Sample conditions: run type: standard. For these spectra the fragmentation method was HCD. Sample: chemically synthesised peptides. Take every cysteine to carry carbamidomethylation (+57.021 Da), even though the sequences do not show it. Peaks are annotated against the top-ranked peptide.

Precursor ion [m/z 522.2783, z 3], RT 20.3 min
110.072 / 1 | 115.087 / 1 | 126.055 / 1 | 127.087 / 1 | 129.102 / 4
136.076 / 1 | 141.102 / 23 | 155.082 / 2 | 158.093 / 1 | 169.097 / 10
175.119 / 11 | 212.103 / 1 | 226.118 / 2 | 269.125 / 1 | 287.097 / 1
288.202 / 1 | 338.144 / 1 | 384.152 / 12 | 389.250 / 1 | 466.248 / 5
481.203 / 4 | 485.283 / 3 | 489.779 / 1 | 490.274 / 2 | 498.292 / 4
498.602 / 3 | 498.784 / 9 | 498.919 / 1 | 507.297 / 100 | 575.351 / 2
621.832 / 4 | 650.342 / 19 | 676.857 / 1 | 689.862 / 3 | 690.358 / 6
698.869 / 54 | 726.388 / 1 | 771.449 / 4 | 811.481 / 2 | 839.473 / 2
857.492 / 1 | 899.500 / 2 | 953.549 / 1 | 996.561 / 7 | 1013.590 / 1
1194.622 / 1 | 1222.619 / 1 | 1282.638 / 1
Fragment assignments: y(1) (175.119), y(2) (288.202), y(3) (389.250), y(5) (575.351), y(9) (1013.590), y(9)++ (507.297), y(12)++ (621.832), y(13)++ (650.342), y(14)++ (698.869), y(14)+++ (466.248), y(15)+++ (498.602), b(2) (169.097), y(1)-NH3 (158.093), y(7)-NH3 (771.449), y(8)-NH3 (899.500), y(9)-NH3 (996.561), y(9)-H2O++ (498.292), y(9)-NH3++ (498.784), y(14)-H2O++ (689.862), y(14)-NH3++ (690.358), a(2) (141.102), internal PG-CO (127.087), internal PG (155.082), internal PGG (212.103), internal PQ (226.118), internal PGGG (269.125), internal GGGD (287.097), internal PGGGD (384.152), internal PPGGGD (481.203)
Suggested sequence: APPGGGDPQGRSVTLR (prob. 99%)
Chemical formula: C65H109N23O22 | Theoretical neutral mass: 1563.8118 Da | Intensity explained: 91% | Cleavages seen: 9 of 15 | Neutral mass: 1563.813 Da | Stretches of unproven order: G5-D7, P8-R11, S12-V13